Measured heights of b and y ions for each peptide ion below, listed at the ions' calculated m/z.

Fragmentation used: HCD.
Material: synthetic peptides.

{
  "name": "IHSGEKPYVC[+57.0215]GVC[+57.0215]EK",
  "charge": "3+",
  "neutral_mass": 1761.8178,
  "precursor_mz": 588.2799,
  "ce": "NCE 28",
  "m_z": [251.150, 276.155, 338.182, 375.201, 376.657, 395.204, 426.191, 436.186, 456.732, 506.267, 524.246, 535.254, 556.249, 586.282, 592.276, 614.793, 620.297, 652.341, 664.327, 684.818, 713.329, 744.342, 752.307, 756.845, 808.863, 825.374, 851.375, 912.457, 1011.526, 1014.438, 1111.491, 1239.586],
  "rel_int": [46, 2, 5, 1, 2, 1, 1, 5, 3, 7, 2, 1, 9, 1, 8, 1, 7, 2, 1, 1, 10, 1, 17, 100, 1, 5, 7, 1, 1, 3, 19, 1],
  "ion": ["b2", "y2", "b3", "b7++", "y6++", "b4", "y7++", "y3", "b8++", "b9++", "b5", "y4", "y9++", "b10++", "y5", "b11++", "y10++", "b6", "b12++", "y11++", "y12++", "b13++", "y6", "y13++", "b14++", "y14++", "y7", "b8", "b9", "y8", "y9", "y10"]
}

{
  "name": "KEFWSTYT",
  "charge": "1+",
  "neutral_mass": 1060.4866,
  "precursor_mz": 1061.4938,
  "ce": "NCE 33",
  "m_z": [120.066, 258.145, 283.129, 384.177, 405.213, 471.209, 591.293, 657.288, 678.325, 779.372, 942.436],
  "rel_int": [4, 66, 36, 6, 94, 8, 100, 19, 55, 42, 41],
  "ion": ["y1", "b2", "y2", "y3", "b3", "y4", "b4", "y5", "b5", "b6", "b7"]
}

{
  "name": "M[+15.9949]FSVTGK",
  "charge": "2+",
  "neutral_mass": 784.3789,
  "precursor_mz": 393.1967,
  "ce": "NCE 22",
  "m_z": [147.113, 204.134, 295.111, 305.182, 382.143, 404.250, 491.282, 638.351],
  "rel_int": [8, 25, 24, 36, 7, 27, 100, 34],
  "ion": ["y1", "y2", "b2", "y3", "b3", "y4", "y5", "y6"]
}

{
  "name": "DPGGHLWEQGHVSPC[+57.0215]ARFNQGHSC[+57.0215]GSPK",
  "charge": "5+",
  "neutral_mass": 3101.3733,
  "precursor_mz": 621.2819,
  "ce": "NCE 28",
  "m_z": [147.113, 213.087, 244.166, 270.108, 327.130, 386.674, 388.219, 464.189, 535.905, 548.250, 568.256, 577.273, 597.267, 607.771, 609.770, 630.290, 635.282, 657.305, 675.976, 694.983, 700.821, 723.339, 737.669, 772.341, 777.687, 780.683, 803.354, 823.374, 842.710, 851.880, 852.384, 880.405, 892.395, 895.396, 944.931, 1013.460, 1041.971, 1077.475],
  "rel_int": [34, 39, 70, 11, 16, 21, 12, 24, 7, 29, 94, 34, 95, 14, 9, 37, 100, 16, 31, 25, 14, 89, 26, 23, 14, 30, 12, 10, 34, 70, 71, 40, 17, 98, 47, 8, 9, 13],
  "ion": ["y1", "b2", "y2", "b3", "b4", "y7++", "y4", "b5", "y14+++", "y5", "y15+++", "b6", "y16+++", "b11++", "y11++", "y17+++", "y6", "b12++", "y18+++", "y19+++", "b13++", "y13++", "y20+++", "y7", "b21+++", "y21+++", "y14++", "b22+++", "y22+++", "y15++", "b23+++", "y23+++", "b8", "y16++", "y17++", "y18++", "y19++", "b10"]
}

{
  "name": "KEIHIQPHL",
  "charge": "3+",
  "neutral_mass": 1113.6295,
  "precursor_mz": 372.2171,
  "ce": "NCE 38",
  "m_z": [132.102, 254.648, 258.145, 269.161, 311.190, 366.214, 371.229, 372.711, 375.219, 429.253, 494.272, 508.288, 607.356, 744.415, 749.430],
  "rel_int": [23, 3, 4, 100, 7, 64, 6, 22, 2, 1, 6, 19, 4, 3, 1],
  "ion": ["y1", "b4++", "b2", "y2", "b5++", "y3", "b3", "y6++", "b6++", "y7++", "y4", "b4", "y5", "y6", "b6"]
}

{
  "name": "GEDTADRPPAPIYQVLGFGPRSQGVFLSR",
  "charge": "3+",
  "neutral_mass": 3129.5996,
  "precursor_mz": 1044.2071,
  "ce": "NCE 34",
  "m_z": [175.119, 187.071, 302.098, 403.146, 554.257, 573.823, 610.799, 678.393, 692.331, 704.378, 745.311, 756.360, 805.894, 893.484, 956.015, 1010.454, 1061.084, 1145.129, 1193.655, 1220.591, 1255.625, 1383.654, 1478.751],
  "rel_int": [36, 7, 4, 11, 7, 7, 8, 6, 5, 6, 44, 12, 4, 9, 6, 19, 24, 17, 100, 14, 5, 13, 9],
  "ion": ["y1", "b2", "b3", "b4", "b11++", "y10++", "b12++", "y6", "b13++", "y13++", "b7", "b14++", "b15++", "y8", "y17++", "b10", "y19++", "y21++", "y22++", "b12", "b24++", "b13", "b28++"]
}

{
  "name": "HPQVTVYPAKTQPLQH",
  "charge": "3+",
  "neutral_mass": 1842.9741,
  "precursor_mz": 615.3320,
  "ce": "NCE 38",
  "m_z": [156.077, 235.119, 282.150, 284.135, 363.178, 397.219, 426.240, 462.246, 494.272, 510.285, 563.294, 591.817, 622.331, 662.362, 723.378, 724.388, 825.425, 851.473, 922.510, 993.515, 1019.563, 1182.627],
  "rel_int": [100, 39, 2, 9, 5, 4, 9, 6, 36, 3, 10, 1, 1, 17, 5, 1, 10, 4, 4, 3, 8, 1],
  "ion": ["y1", "b2", "b5++", "y2", "b3", "y3", "y7++", "b4", "y4", "y9++", "b5", "y10++", "y5", "b6", "y6", "b13++", "b7", "y7", "y8", "b9", "y9", "y10"]
}

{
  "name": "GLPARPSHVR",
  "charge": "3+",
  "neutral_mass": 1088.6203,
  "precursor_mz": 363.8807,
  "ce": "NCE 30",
  "m_z": [171.113, 175.119, 274.187, 298.169, 376.220, 411.738, 460.265, 595.331],
  "rel_int": [5, 7, 1, 1, 2, 21, 100, 6],
  "ion": ["b2", "y1", "y2", "y5++", "y6++", "y7++", "y8++", "y5"]
}

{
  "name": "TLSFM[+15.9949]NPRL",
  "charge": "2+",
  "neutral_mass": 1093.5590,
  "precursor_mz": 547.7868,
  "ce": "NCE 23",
  "m_z": [132.102, 215.139, 302.171, 385.256, 397.205, 440.721, 497.263, 499.299, 646.334, 793.403, 880.435],
  "rel_int": [12, 46, 15, 10, 6, 54, 17, 12, 27, 21, 100],
  "ion": ["y1", "b2", "b3", "y3", "y6++", "y7++", "y8++", "y4", "y5", "y6", "y7"]
}

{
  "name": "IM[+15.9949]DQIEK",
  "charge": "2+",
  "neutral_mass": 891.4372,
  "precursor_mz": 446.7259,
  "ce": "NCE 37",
  "m_z": [147.113, 259.153, 261.127, 276.155, 376.154, 389.239, 390.184, 504.212, 517.298, 632.325, 779.360],
  "rel_int": [98, 7, 31, 96, 29, 75, 2, 61, 51, 100, 97],
  "ion": ["y1", "y4++", "b2", "y2", "b3", "y3", "y6++", "b4", "y4", "y5", "y6"]
}

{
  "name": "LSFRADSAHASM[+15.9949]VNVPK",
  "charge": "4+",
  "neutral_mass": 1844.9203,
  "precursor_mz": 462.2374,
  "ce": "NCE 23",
  "m_z": [147.113, 201.123, 244.166, 343.234, 381.856, 430.868, 493.246, 499.758, 500.253, 501.905, 534.928, 549.275, 556.345, 572.281, 578.286, 578.793, 636.306, 645.798, 695.333, 703.381, 752.354, 790.413, 861.450],
  "rel_int": [3, 6, 8, 1, 1, 1, 1, 1, 1, 1, 1, 35, 1, 7, 100, 2, 2, 4, 2, 1, 2, 1, 1],
  "ion": ["y1", "b2", "y2", "y3", "b11+++", "b12+++", "b9++", "y9++", "y14+++", "b14+++", "b15+++", "y15+++", "y5", "b11++", "y16+++", "y11++", "y12++", "b12++", "b13++", "y6", "b14++", "y7", "y8"]
}